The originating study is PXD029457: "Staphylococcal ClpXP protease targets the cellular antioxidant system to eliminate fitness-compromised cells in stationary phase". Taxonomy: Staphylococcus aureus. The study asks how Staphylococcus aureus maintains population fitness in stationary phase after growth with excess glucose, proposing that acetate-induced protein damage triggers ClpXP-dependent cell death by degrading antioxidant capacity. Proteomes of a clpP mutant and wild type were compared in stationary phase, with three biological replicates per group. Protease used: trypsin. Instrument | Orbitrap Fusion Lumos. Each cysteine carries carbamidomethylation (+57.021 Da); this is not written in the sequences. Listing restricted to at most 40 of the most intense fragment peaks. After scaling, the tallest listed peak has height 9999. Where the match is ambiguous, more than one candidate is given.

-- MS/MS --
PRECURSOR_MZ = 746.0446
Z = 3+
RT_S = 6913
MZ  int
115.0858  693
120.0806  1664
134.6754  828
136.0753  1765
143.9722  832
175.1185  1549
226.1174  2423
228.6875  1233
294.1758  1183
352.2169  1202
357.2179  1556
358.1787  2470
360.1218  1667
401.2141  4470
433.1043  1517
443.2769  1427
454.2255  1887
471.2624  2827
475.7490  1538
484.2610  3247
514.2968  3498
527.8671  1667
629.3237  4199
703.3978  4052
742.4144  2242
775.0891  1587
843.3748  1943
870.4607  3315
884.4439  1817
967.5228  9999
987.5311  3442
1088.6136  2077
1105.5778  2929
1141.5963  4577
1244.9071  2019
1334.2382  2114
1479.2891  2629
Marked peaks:
m/z 175.1185: y1
m/z 401.2141: y3
m/z 514.2968: y4
m/z 629.3237: y5
m/z 742.4144: y6
m/z 870.4607: y7
m/z 967.5228: y8
m/z 484.2610: y8++
m/z 1141.5963: y10
m/z 475.7490: y8-NH3++
m/z 226.1174: internal PQ
m/z 454.2255: internal PQLD
m/z 136.0753: imm Y
Call: VDGIYYDLGVSSPQLDIPER
Match confidence: very likely
Not ruled out: none in contention
Calculated monoisotopic mass: 2235.1059 Da | Share of listed intensity explained: 50% | Backbone bonds with an ion: 8 of 19 | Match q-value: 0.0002 | Protein match: Ribosomal RNA small subunit methyltransferase H (rsmH, P60485) | Location: 94-113 | Species: Staphylococcus aureus | Neutral mass: 2235.112 Da | Order not shown by the fragments: V1-V10, P18-E19